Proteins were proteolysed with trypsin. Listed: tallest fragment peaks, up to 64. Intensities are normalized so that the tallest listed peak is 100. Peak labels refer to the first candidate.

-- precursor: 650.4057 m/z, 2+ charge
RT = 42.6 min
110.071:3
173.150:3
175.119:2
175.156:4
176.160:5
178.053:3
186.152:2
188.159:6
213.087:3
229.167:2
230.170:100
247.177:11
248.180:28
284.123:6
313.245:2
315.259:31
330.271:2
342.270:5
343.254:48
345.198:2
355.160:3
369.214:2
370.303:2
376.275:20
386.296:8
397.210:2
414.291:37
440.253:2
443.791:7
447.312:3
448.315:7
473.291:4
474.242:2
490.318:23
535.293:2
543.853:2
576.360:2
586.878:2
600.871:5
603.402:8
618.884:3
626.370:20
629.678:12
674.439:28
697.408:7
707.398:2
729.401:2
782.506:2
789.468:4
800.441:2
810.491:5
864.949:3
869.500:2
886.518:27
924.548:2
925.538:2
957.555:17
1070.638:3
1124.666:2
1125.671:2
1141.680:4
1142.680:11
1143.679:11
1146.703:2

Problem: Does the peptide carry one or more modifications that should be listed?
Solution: Yes, it carries a TMT 6/10/11-plex tag on the N-terminus and a TMT 6/10/11-plex tag on K8.

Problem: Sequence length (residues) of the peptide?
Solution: It contains 8 residues.

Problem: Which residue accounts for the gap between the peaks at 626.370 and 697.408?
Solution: Taking the difference yields 71.038, in agreement with alanine (A), residue mass 71.037.

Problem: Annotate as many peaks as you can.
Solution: y1 +K(tmt) (376.275); y2 +N (490.318); y3 +I (603.402); y4 +A (674.439); y5 +D (789.468); y6 +P (886.518); y7 +A (957.555); b1 +(tmt)-I (343.254); b2 +A (414.291); b4 +PD (626.370); b5 +A (697.408); b6 +I (810.491); y2-NH3 (473.291); y6-NH3 (869.500); a1 (315.259); a2 (386.296); internal-PD (213.087); internal-APD (284.123); internal-APDA (355.160); internal-PDAI (397.210); intact tag (230.170)

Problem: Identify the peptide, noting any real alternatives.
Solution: (tmt)-IAPDAINK(tmt) (99%)

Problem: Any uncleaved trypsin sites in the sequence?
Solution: Zero.

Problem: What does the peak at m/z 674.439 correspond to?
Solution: The ion at m/z 674.439 is y4, corresponding to the last 4 residues (AINK), charge 1+.